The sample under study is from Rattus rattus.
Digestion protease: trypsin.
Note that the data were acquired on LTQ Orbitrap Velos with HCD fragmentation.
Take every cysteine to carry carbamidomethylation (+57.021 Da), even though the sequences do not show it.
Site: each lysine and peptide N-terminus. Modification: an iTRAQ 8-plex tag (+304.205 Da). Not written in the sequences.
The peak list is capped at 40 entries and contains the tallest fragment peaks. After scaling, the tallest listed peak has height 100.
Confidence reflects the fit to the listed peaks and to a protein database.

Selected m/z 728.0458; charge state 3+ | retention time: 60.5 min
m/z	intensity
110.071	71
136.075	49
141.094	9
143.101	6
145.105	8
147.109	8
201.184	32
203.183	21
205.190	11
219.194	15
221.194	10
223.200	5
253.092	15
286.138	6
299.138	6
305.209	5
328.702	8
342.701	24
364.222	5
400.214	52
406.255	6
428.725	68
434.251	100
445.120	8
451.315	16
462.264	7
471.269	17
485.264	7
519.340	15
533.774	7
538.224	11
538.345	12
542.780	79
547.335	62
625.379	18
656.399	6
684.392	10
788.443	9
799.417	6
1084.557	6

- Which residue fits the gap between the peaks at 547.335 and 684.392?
  The peaks are 137.057 apart, matching histidine (H) with residue mass 137.059.

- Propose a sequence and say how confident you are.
  EIHDGLDFYYSSK, 0.99

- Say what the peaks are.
  m/z 110.071: imm(H)
m/z 136.075: imm(Y)
m/z 253.092: int(HD)
m/z 286.138: int(DGL)
m/z 305.209: cleaved tag
m/z 342.701: b(3)++
m/z 400.214: b(4)++
m/z 406.255: a(1)
m/z 428.725: b(5)++
m/z 434.251: b(1)
m/z 451.315: y(1)
m/z 485.264: b(6)++
m/z 519.340: a(2)
m/z 533.774: b(7)-H2O++
m/z 538.345: y(2)
m/z 542.780: b(7)++
m/z 547.335: b(2)
m/z 625.379: y(3)
m/z 656.399: a(3)
m/z 684.392: b(3)
m/z 788.443: y(4)
m/z 799.417: b(4)
m/z 1084.557: b(7)

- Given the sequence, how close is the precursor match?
  Calculated m/z: 728.0474; error: -2.2 ppm.

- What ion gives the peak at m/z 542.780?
  The ion at m/z 542.780 is b(7)++, corresponding to the first 7 residues (EIHDGLD), charge 2+.